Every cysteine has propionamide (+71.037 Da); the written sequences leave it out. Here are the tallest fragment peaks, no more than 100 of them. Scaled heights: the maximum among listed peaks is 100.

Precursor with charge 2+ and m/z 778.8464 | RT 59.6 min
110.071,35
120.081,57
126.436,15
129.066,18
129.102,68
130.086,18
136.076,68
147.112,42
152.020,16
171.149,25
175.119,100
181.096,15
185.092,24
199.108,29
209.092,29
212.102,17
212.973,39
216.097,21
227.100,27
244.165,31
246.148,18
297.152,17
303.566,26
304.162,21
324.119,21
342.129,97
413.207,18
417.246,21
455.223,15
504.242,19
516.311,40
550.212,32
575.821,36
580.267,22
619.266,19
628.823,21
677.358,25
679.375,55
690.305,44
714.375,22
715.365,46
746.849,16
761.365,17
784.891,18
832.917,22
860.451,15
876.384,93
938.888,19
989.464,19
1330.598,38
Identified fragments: 175.119 [y1+ +R], 504.242 [y4+ +DVD], 619.266 [y5+ +D], 690.305 [y6+ +A], 876.384 [y7+ +W], 989.464 [y8+ +I], 1330.598 [y11+ +PED], 227.100 [b2+ +EP], 209.092 [b2-H2O+], 550.212 [b5-H2O+], 199.108 [a2+], 324.119 [int(PED-H2O)], 342.129 [int(PED)]
Potential peptides: {"EPPEDIWADDVDR": "secure"}
Modifications: none
Formula: C67H97N17O26
Calculated mass: 1555.6791 Da
Mass error: -0.5 ppm
Matched intensity: 36%
Source protein: Pyruvate kinase (PKLR, A0AAA9SCU3)
Organism: Bos taurus
Observed mass: 1555.678 Da

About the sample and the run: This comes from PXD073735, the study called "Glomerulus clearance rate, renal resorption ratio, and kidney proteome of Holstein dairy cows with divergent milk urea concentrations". The analysed material came from Bos taurus. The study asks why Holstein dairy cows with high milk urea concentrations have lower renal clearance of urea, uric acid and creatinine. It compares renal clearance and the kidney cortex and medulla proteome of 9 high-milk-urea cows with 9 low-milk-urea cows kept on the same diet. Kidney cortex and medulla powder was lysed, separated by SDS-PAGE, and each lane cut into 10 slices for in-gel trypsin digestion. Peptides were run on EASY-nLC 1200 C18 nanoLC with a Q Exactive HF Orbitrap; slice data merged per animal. Conditions of this sample: strain: German Holstein; material: kidney cortex and medulla; medium: total mixed ration, 15% crude protein. Protein cleavage by trypsin. Instrument used: Q Exactive HF.